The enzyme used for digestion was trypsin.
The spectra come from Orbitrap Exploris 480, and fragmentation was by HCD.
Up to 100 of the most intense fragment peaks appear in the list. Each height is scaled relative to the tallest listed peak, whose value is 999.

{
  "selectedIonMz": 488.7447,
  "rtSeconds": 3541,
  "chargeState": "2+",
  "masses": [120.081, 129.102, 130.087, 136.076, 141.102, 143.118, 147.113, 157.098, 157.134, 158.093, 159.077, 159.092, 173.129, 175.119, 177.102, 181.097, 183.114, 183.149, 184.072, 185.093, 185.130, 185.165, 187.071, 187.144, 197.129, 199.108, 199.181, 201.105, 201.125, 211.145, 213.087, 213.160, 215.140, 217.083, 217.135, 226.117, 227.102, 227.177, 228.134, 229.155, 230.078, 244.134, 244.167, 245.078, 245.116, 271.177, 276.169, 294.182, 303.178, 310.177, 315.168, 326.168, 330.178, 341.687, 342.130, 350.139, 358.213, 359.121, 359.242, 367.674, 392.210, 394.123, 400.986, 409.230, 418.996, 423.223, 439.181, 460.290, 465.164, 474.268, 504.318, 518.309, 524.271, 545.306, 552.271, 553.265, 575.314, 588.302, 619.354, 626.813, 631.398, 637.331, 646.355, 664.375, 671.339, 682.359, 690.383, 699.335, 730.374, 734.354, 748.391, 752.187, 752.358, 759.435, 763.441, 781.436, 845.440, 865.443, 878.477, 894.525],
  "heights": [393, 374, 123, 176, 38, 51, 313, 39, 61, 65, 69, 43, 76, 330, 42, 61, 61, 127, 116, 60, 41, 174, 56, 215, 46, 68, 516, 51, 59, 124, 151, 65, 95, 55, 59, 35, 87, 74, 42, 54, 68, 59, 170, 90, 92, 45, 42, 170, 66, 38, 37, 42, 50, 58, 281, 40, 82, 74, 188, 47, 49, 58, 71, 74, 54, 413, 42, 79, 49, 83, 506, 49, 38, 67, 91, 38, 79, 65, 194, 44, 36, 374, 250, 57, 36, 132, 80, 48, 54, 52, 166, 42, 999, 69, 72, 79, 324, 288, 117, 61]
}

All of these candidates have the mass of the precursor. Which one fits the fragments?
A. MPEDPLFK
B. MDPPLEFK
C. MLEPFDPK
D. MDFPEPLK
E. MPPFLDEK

A

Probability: 0.99
Ion assignments:
504.318 → y4
423.223 → y7²⁺
120.081 → imm. F
129.102 → y1-H2O
845.440 → y7
147.113 → y1
342.130 → int PED
294.182 → y2
748.391 → y6
130.087 → y1-NH3
552.271 → int PEDPL
358.213 → int PLF
730.374 → y6-H2O
201.105 → a2
699.335 → int PEDPLF
276.169 → y2-H2O
326.168 → int DPL
439.181 → int PEDP
310.177 → y5²⁺